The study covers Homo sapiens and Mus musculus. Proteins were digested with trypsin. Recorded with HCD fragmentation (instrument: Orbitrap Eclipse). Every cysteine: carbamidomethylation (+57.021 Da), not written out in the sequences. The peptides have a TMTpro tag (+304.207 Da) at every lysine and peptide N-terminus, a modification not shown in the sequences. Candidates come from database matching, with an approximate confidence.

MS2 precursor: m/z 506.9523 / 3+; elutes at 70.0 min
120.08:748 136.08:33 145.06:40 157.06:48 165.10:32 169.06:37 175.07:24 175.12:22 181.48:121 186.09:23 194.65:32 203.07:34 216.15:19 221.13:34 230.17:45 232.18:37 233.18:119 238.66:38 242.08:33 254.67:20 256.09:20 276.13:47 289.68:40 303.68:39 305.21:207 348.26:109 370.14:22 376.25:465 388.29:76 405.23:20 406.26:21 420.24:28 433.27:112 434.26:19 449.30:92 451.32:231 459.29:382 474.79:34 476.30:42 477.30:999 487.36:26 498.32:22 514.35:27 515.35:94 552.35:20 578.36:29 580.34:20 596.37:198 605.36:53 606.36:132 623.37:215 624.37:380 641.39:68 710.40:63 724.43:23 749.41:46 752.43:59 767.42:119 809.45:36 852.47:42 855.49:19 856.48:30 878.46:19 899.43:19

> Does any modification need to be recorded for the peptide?
No.

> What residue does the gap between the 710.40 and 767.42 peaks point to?
Observed difference: 57.02. Matching residue: glycine (G). Residue mass: 57.02.

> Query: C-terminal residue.
Lysine (K)

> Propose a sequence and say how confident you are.
ATFQGSDGK
Confidence: confident
Other candidates: n/a

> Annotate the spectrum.
immonium F = 120.08 | int GS = 145.06 | int SD-CO = 175.07 | int QG = 186.09 | int SD = 203.07 | y(2) 2+ = 254.67 | int FQ = 276.13 | whole tag = 305.21 | a(1) = 348.26 | b(1) = 376.25 | a(2) = 449.30 | y(1) = 451.32 | b(2)-H2O = 459.29 | b(2) = 477.30 | a(3) = 596.37 | y(3)-H2O = 605.36 | b(3)-H2O = 606.36 | y(3) = 623.37 | b(3) = 624.37 | y(4) = 710.40 | a(4) = 724.43 | y(5)-H2O = 749.41 | b(4) = 752.43 | y(5) = 767.42 | b(5) = 809.45